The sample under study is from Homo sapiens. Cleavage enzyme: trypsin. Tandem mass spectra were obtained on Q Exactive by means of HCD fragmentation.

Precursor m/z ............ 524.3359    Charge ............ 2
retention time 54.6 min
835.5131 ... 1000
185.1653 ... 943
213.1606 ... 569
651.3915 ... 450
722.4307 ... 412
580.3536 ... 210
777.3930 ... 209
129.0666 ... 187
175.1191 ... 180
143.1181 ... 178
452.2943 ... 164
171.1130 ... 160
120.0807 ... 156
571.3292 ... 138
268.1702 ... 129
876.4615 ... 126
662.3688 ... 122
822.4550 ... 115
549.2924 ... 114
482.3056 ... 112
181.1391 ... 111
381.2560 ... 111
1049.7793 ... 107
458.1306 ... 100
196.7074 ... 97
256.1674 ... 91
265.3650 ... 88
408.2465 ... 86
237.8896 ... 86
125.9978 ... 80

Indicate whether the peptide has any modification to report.
Yes. To report: a heavy SILAC label on R10.

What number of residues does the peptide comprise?
Its length is 10 residues.

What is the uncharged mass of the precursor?
Subtract 1.00728 from the m/z and multiply the result by 2: 1046.657 Da.

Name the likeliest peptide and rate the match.
IVLAAQAISR[Label:13C(6)] (secure)

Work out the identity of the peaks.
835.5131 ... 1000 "y8"
185.1653 ... 943 "a2"
213.1606 ... 569 "b2"
651.3915 ... 450 "y6"
722.4307 ... 412 "y7"
580.3536 ... 210 "y5"
777.3930 ... 209 "none"
129.0666 ... 187 "none"
175.1191 ... 180 "none"
143.1181 ... 178 "none"
452.2943 ... 164 "y4"
171.1130 ... 160 "none"
120.0807 ... 156 "none"
571.3292 ... 138 "none"
268.1702 ... 129 "y2"
876.4615 ... 126 "none"
662.3688 ... 122 "none"
822.4550 ... 115 "none"
549.2924 ... 114 "none"
482.3056 ... 112 "none"
181.1391 ... 111 "y1"
381.2560 ... 111 "y3"
1049.7793 ... 107 "none"
458.1306 ... 100 "none"
196.7074 ... 97 "none"
256.1674 ... 91 "internal-LAA"
265.3650 ... 88 "none"
408.2465 ... 86 "none"
237.8896 ... 86 "none"
125.9978 ... 80 "none"

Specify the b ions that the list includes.
b2.

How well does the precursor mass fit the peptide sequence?
From the calculated m/z, 524.3345, an error of +2.8 ppm follows.

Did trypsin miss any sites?
None present.

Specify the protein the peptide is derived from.
Translation initiation factor eIF2B subunit delta (EIF2B4, Q9UI10), residues 312 to 321.